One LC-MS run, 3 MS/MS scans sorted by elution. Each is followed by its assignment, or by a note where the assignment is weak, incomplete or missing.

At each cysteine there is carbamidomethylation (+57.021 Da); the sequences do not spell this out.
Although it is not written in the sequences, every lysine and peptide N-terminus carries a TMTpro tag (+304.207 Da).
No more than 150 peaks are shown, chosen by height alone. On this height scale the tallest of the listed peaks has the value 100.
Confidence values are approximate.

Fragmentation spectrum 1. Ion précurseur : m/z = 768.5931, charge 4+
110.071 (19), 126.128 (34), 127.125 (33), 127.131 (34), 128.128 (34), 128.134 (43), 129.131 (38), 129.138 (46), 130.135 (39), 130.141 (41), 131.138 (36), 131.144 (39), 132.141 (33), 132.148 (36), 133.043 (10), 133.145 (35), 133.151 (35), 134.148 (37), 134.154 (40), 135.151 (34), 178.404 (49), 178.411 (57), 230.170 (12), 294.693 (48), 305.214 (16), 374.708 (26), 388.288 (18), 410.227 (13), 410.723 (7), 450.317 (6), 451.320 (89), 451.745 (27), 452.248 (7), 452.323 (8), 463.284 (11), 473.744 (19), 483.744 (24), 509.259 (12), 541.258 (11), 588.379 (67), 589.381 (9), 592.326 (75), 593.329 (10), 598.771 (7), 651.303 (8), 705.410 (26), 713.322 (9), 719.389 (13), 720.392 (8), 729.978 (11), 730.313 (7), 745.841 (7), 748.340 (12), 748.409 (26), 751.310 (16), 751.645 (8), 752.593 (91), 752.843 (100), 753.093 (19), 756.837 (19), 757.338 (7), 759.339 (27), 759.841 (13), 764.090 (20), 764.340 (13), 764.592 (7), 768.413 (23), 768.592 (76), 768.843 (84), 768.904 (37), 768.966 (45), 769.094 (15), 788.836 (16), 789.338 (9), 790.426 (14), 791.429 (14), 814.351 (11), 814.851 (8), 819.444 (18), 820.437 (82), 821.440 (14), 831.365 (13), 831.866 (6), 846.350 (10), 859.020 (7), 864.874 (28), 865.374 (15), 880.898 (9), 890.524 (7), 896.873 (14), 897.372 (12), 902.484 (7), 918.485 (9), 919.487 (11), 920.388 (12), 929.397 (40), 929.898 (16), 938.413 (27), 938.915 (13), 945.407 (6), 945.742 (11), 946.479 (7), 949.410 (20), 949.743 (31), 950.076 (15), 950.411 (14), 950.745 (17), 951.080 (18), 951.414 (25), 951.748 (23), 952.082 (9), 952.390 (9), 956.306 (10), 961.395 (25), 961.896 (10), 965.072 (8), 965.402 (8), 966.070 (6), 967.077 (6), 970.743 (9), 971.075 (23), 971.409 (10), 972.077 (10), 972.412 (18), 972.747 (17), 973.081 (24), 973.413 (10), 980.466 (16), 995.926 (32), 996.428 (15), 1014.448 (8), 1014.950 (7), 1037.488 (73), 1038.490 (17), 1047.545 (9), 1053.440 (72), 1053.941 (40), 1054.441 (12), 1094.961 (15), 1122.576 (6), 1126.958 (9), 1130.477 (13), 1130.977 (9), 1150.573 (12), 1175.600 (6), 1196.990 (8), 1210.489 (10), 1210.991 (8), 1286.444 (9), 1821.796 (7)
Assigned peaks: no assignments
First choice: unknown

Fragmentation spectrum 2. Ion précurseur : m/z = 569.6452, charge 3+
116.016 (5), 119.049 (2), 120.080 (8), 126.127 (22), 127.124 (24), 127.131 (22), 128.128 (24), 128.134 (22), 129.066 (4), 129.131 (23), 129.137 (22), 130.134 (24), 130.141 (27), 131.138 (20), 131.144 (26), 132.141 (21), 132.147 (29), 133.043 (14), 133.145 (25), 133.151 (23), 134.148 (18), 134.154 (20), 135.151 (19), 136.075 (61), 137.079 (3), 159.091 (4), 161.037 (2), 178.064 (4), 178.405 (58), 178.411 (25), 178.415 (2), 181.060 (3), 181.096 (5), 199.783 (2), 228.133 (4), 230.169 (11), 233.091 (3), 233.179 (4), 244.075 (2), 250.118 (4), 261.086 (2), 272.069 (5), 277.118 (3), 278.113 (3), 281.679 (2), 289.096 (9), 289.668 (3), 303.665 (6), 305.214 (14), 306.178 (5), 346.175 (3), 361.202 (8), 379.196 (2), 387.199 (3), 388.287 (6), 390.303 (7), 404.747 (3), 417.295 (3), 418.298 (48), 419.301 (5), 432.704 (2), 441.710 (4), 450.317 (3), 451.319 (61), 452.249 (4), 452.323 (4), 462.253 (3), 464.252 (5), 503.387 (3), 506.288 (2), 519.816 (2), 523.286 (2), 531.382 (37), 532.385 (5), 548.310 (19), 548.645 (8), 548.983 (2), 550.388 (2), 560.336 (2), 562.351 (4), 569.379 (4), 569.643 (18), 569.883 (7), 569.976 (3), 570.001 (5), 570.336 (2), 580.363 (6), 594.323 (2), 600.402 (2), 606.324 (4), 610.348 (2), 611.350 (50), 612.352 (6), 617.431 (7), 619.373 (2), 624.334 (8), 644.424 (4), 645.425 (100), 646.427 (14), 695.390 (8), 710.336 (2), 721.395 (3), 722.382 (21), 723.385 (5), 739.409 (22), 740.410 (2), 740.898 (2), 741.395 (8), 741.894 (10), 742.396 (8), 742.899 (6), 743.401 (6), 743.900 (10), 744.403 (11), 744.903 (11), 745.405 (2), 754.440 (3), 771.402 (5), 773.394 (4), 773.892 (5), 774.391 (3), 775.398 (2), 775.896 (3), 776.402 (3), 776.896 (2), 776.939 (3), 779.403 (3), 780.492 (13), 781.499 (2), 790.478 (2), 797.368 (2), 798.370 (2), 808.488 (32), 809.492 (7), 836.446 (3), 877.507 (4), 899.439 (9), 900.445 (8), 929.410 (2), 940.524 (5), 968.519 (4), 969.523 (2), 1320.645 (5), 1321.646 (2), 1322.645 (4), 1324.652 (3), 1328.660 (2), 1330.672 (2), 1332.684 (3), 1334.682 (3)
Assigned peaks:
451.319: y1 +K
611.350: y2 +C
306.178: y2++
739.409: y3 +Q
899.439: y4 +C
418.298: b1 +L
531.382: b2 +L
645.425: b3 +N
808.488: b4 +Y
968.519: b5 +C
594.323: y2-NH3
721.395: y3-H2O
722.382: y3-NH3
441.710: y4-NH3++
790.478: b4-H2O
390.303: a1
503.387: a2
617.431: a3
780.492: a4
940.524: a5
569.643: precursor+++
228.133: int. LN
250.118: int. NY-CO
278.113: int. NY
289.096: int. CQ
133.043: Imm-C(cam)
136.075: Imm-Y
305.214: cleaved tag
126.127: tag reporter
127.124: tag reporter
127.131: tag reporter
128.128: tag reporter
128.134: tag reporter
129.131: tag reporter
129.137: tag reporter
130.134: tag reporter
130.141: tag reporter
131.138: tag reporter
131.144: tag reporter
132.141: tag reporter
132.147: tag reporter
133.145: tag reporter
133.151: tag reporter
134.148: tag reporter
134.154: tag reporter
135.151: tag reporter
137.079: Imm-Y iso1
419.301: b1 iso1
452.323: y1 iso1
532.385: b2 iso1
569.976: precursor+++ iso1
612.352: y2 iso1
646.427: b3 iso1
723.385: y3-NH3 iso1
740.410: y3 iso1
781.499: a4 iso1
809.492: b4 iso1
900.445: y4 iso1
969.523: b5 iso1
First choice: LLNYCQCK (prob. 99%)

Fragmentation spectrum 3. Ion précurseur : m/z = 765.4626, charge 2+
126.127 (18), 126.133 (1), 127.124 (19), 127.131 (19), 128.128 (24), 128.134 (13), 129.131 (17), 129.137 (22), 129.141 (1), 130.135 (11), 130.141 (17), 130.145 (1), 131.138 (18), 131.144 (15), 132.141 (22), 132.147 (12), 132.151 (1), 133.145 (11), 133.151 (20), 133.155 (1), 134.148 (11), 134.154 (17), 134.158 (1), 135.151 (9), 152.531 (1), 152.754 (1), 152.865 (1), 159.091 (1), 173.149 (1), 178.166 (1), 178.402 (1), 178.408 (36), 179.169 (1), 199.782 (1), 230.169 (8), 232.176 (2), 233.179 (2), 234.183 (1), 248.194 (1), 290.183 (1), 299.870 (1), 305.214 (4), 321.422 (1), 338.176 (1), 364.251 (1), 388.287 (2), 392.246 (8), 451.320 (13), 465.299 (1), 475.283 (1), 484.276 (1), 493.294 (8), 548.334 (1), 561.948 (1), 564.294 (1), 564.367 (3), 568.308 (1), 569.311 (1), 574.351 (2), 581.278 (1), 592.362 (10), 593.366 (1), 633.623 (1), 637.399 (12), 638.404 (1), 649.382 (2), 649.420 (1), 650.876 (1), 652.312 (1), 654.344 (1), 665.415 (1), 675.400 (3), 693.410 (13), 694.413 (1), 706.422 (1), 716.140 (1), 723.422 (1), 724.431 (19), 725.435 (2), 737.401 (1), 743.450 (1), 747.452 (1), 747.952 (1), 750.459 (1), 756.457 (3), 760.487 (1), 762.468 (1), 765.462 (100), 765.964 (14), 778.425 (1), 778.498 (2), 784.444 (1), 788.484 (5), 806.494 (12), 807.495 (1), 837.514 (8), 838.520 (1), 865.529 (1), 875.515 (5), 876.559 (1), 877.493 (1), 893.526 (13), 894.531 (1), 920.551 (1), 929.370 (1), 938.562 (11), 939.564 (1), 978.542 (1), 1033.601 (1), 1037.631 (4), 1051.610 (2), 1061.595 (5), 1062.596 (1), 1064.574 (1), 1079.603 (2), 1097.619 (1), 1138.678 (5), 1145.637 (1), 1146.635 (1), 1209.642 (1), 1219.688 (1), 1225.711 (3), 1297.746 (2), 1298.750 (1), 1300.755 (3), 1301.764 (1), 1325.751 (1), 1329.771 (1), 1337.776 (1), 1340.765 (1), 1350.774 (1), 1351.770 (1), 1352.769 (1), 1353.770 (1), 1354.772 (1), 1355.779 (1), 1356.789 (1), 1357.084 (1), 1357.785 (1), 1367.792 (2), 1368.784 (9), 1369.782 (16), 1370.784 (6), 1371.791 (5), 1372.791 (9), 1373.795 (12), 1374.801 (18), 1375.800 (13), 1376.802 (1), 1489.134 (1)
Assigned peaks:
451.320: y1 +K
637.399: y2 +W
724.431: y3 +S
837.514: y4 +L
938.562: y5 +T
1037.631: y6 +V
1138.678: y7 +T
392.246: b1 +S
493.294: b2 +T
592.362: b3 +V
693.410: b4 +T
806.494: b5 +L
893.526: b6 +S
1079.603: b7 +W
706.422: y3-H2O
920.551: y5-H2O
475.283: b2-H2O
574.351: b3-H2O
675.400: b4-H2O
788.484: b5-H2O
875.515: b6-H2O
1061.595: b7-H2O
364.251: a1
465.299: a2
564.367: a3
665.415: a4
778.498: a5
865.529: a6
1051.610: a7
756.457: precursor-H2O++
765.462: precursor++
159.091: Imm-W
305.214: cleaved tag
126.127: tag reporter
126.133: tag reporter
127.124: tag reporter
127.131: tag reporter
128.128: tag reporter
128.134: tag reporter
129.131: tag reporter
129.137: tag reporter
129.141: tag reporter
130.135: tag reporter
130.141: tag reporter
130.145: tag reporter
131.138: tag reporter
131.144: tag reporter
132.141: tag reporter
132.147: tag reporter
132.151: tag reporter
133.145: tag reporter
133.151: tag reporter
133.155: tag reporter
134.148: tag reporter
134.154: tag reporter
134.158: tag reporter
135.151: tag reporter
593.366: b3 iso1
638.404: y2 iso1
694.413: b4 iso1
725.435: y3 iso1
765.964: precursor++ iso1
807.495: b5 iso1
838.520: y4 iso1
894.531: b6 iso1
939.564: y5 iso1
1062.596: b7-H2O iso1
First choice: STVTLSWK (prob. 99%)

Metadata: The sample material stems from Homo sapiens. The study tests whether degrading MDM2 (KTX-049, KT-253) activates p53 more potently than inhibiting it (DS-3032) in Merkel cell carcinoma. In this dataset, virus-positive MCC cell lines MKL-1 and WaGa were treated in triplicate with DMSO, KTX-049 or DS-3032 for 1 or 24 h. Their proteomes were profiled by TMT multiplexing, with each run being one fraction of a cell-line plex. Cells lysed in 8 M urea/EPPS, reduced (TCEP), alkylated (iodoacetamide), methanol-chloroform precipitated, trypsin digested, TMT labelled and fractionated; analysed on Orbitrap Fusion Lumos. Protease: trypsin. The peptide ions were fragmented by HCD; the mass spectrometer was Orbitrap Fusion Lumos.